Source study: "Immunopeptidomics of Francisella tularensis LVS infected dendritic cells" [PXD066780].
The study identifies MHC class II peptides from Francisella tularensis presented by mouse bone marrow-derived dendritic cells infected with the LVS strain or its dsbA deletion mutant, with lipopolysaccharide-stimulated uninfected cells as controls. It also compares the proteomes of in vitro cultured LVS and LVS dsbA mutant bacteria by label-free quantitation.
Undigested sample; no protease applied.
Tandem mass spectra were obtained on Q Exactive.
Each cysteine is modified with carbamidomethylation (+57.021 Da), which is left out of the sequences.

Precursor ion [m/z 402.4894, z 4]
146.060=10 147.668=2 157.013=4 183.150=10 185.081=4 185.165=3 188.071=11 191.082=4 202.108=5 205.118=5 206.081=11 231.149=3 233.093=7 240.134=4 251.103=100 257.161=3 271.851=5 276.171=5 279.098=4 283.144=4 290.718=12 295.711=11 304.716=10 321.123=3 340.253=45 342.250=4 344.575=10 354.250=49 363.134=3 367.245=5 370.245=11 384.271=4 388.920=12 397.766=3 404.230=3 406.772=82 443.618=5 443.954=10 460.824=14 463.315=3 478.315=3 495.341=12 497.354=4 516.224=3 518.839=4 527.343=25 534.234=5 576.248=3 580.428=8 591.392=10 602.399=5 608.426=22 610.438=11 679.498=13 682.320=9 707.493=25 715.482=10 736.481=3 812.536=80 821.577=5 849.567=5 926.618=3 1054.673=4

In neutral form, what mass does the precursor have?
The m/z less the proton mass (1.00728), all multiplied by 4, is 1605.928 Da.

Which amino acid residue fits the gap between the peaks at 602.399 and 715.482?
Observed difference: 113.083. Matching residue: leucine or isoleucine (L/I). Residue mass: 113.084.

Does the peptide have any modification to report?
No modification to report.

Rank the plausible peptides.
DYFKGAIPIRKLVS, 0.99

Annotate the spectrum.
{"a2": 251.103, "y7 2+": 406.772, "y7": 812.536, "y10 2+": 527.343, "PIRKLV internal": 707.493, "PIRKL internal": 608.426, "PIRK internal": 495.341, "KGAI internal": 370.245, "y6": 715.482, "y11 2+": 591.392, "b6": 682.320, "y2": 205.118, "y12 3+": 443.618, "FK internal": 276.171, "y5": 602.399, "PIR internal": 367.245, "b2": 279.098, "RKLV internal": 497.354, "y8 2+": 463.315, "KGA internal": 257.161, "FKGA internal": 404.230, "y7-H2O 2+": 397.766}

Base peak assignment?
Assignment for m/z 251.103: a2, i.e. the first 2 residues (DY), charge 1+, minus CO.

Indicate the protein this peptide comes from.
C-C motif chemokine 17 (Ccl17, Q9WUZ6, Mus musculus), residues 36 to 49.

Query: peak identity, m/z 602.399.
The peak at m/z 602.399 is y5: the last 5 residues (RKLVS), charge 1+.